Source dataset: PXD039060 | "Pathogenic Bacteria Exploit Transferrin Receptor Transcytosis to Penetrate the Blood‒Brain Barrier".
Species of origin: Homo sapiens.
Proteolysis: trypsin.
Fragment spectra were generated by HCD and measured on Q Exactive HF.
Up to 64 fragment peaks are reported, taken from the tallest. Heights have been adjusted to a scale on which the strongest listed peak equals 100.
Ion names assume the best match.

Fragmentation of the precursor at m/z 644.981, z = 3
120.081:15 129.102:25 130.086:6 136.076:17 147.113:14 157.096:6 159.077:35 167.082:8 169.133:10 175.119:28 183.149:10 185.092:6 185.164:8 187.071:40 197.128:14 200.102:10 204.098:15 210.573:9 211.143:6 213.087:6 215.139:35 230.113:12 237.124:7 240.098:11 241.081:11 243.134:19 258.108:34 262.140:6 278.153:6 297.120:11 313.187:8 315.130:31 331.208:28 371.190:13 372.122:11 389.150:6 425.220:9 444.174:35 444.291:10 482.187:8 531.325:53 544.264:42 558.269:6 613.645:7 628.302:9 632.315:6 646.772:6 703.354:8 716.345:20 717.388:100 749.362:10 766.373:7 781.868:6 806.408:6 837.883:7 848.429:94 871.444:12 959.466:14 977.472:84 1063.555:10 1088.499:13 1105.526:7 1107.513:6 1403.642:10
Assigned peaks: 147.11 (y1) | 278.15 (y2) | 425.22 (y3) | 716.35 (y12 2+) | 781.87 (y13 2+) | 243.13 (b2) | 371.19 (b3) | 129.10 (y1-H2O) | 130.09 (y1-NH3) | 215.14 (a2) | 120.08 (imm F)
Candidate peptides:
- LEQMPSKEDAIEHFMK [90%]
Chemical formula: C84H133N21O27S2; Matched intensity: 15%; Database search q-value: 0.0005; Protein: Poly [ADP-ribose] polymerase 1 (PARP1, P09874); Order not fixed by the main ion series: L1-E2, P5-H13